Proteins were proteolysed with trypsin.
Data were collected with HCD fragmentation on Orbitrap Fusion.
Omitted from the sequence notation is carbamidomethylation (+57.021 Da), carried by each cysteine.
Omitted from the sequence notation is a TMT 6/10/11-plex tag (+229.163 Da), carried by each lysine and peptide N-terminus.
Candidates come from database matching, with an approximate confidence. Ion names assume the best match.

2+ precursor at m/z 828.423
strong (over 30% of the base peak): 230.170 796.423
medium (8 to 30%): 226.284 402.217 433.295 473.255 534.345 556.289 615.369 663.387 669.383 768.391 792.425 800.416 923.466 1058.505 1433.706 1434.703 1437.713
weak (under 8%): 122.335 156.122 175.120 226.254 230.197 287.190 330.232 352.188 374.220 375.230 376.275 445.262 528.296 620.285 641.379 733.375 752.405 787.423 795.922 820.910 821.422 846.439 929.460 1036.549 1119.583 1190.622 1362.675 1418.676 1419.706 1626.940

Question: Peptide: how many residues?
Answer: A total of 11 residues.

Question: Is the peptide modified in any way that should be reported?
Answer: Yes, modified as follows: oxidation on M4.

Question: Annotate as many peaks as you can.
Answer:
  376.275 y_1 +K
  433.295 y_2 +G
  534.345 y_3 +T
  663.387 y_4 +E
  792.425 y_5 +E
  923.466 y_6 +M
  1036.549 y_7 +I
  287.190 b_1 +G
  402.217 b_2 +D
  473.255 b_3 +A
  620.285 b_4 +M[Oxidation]
  733.375 b_5 +I
  1119.583 y_8-CH4SO
  1190.622 y_9-CH4SO
  556.289 b_4-CH4SO
  800.416 b_6-CH4SO
  929.460 b_7-CH4SO
  1058.505 b_8-CH4SO
  374.220 a_2
  445.262 a_3
  796.423 p-CH4SO 2+
  230.170 tag ion

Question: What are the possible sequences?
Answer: GDAM[Oxidation]IMEETGK
Confidence in the match: 0.99
Close rivals: none close

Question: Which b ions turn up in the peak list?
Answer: b1, b2, b3, b4 and b5.

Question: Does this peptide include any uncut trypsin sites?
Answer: None present.